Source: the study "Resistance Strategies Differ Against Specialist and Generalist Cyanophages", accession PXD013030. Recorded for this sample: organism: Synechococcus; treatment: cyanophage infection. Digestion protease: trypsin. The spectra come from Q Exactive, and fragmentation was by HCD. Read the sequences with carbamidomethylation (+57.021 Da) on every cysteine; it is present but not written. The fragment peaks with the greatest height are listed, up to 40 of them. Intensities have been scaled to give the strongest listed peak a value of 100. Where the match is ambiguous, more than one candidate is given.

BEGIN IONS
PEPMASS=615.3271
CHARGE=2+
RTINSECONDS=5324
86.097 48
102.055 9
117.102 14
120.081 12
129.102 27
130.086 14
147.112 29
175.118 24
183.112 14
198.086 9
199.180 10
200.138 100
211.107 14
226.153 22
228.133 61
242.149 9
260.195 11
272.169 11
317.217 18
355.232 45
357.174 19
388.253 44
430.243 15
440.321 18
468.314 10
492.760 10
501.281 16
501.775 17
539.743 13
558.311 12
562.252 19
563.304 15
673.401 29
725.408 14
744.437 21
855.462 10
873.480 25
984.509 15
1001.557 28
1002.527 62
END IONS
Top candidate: INEEAERQLK (75%)
Neutral mass: 1228.640 Da
Identified fragments: imm L/I = 86.10; imm E = 102.06; y1-H2O = 129.10; y1-NH3 = 130.09; y1 = 147.11; a2 = 200.14; b2-NH3 = 211.11; b2 = 228.13; int. QL = 242.15; y2 = 260.20; b3 = 357.17; y3 = 388.25; y8-H2O++ = 492.76; y5 = 673.40; y6 = 744.44; y7-H2O = 855.46; y7 = 873.48; y8-H2O = 984.51; y8 = 1002.53